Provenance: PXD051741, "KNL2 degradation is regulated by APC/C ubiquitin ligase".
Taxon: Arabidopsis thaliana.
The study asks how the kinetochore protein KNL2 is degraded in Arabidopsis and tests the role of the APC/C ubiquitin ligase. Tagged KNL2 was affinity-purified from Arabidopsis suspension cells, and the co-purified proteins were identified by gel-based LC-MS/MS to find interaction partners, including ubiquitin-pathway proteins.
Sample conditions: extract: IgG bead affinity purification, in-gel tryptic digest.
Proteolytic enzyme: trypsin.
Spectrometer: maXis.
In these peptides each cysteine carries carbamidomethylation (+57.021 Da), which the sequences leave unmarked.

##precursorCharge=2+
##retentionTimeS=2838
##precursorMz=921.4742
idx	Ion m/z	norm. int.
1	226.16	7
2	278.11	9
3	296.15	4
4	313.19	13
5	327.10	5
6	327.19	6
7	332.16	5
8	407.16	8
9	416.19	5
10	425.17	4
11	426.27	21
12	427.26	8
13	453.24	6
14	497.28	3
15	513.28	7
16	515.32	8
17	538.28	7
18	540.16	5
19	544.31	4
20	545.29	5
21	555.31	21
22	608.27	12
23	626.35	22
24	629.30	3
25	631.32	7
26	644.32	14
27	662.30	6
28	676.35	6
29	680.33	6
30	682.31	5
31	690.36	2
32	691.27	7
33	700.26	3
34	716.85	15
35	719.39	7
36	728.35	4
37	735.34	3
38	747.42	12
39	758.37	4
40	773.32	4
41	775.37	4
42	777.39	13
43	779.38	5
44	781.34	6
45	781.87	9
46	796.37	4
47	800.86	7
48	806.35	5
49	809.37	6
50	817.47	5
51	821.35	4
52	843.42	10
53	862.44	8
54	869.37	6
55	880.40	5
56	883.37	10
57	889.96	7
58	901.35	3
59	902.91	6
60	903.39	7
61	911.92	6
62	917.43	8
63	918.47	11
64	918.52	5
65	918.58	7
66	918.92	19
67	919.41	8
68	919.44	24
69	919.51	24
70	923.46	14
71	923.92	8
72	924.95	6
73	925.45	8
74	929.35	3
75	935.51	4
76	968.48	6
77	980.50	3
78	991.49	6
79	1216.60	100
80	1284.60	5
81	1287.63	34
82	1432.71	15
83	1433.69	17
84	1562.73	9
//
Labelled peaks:
| m/z | ion |
|---|---|
| 426.27 | b4 |
| 538.28 | b5-17 |
| 555.31 | b5 |
| 626.35 | b6 |
| 644.32 | y11^2 |
| 747.42 | y6 |
| 862.44 | y7 |
| 980.50 | b9 |
| 991.49 | y8 |
| 1216.60 | y10 |
| 1287.63 | y11 |
Proposed peptide: AQLLEAPQEDAQM[Oxidation]IIR
Chance of being right: 90%
Calculated monoisotopic mass: 1840.9353 Da
Mass error: -0.8 ppm
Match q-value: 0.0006
Residues the ladder does not order: A1-L4, P7-Q8, A11-R16